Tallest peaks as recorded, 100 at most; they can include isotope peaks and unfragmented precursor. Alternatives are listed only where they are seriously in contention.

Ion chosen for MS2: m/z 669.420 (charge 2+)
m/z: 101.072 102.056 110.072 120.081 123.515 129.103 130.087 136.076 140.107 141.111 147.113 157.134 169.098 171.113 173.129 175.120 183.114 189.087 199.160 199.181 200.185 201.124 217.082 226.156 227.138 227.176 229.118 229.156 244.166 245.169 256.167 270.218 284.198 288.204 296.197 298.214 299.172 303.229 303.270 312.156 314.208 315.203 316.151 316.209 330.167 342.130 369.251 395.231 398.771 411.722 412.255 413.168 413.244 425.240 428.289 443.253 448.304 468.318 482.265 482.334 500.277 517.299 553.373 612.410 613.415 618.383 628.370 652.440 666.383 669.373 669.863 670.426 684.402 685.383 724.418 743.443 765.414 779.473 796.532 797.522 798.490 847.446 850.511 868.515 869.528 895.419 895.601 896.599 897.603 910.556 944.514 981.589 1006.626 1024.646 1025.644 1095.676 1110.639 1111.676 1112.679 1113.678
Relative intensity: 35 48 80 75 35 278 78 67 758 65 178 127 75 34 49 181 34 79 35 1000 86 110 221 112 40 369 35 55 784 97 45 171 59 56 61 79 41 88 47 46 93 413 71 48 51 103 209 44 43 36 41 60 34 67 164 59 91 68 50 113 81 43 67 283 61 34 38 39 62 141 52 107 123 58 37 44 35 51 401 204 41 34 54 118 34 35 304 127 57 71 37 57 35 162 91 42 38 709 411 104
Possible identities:
  LLSEVK(prop)K(prop)LAPK - very likely, 90%
Modifications: propionylation on K6 and propionylation on K7
Calculated monoisotopic mass: 1336.8330 Da
Intensity explained: 70%
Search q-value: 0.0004
Observed mass: 1336.825 Da
Labelled peaks:
147.113	y1
244.166	y2
315.203	y3
428.289	y4
612.410	y5
796.532	y6
398.771	y6^2+
895.601	y7
448.304	y7^2+
1024.646	y8
1111.676	y9
227.176	b2
314.208	b3
443.253	b4
910.556	b7
129.103	y1-18
130.087	y1-17
226.156	y2-18
227.138	y2-17
296.197	b3-18
425.240	b4-18
1006.626	b8-17
199.181	a2
169.098	internal AP
173.129	internal LS-28
183.114	internal LS-18
189.087	internal SE-28
201.124	internal LS
217.082	internal SE
229.118	internal EV
270.218	internal K(prop)L-28
284.198	internal VK(prop)
298.214	internal K(prop)L
312.156	internal LSE-18
316.151	internal SEV
330.167	internal LSE
369.251	internal K(prop)K(prop)
395.231	internal EVK(prop)-18
413.244	internal EVK(prop)
468.318	internal VK(prop)K(prop)
482.334	internal K(prop)K(prop)L
500.277	internal SEVK(prop)
553.373	internal K(prop)K(prop)LA
102.056	imm(E)
200.185	a2 13C
245.169	y2 13C
316.209	y3 13C
613.415	y5 13C
896.599	y7 13C
897.603	y7 13C2
1025.644	y8 13C
1112.679	y9 13C
1113.678	y9 13C2

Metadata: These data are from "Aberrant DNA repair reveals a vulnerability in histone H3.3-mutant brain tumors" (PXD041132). The sample material stems from Homo sapiens. The sample: strain: U2OS; material: cells (histone gel bands from total extract). The peptides result from digestion with trypsin. Setup: Q Exactive HF, HCD.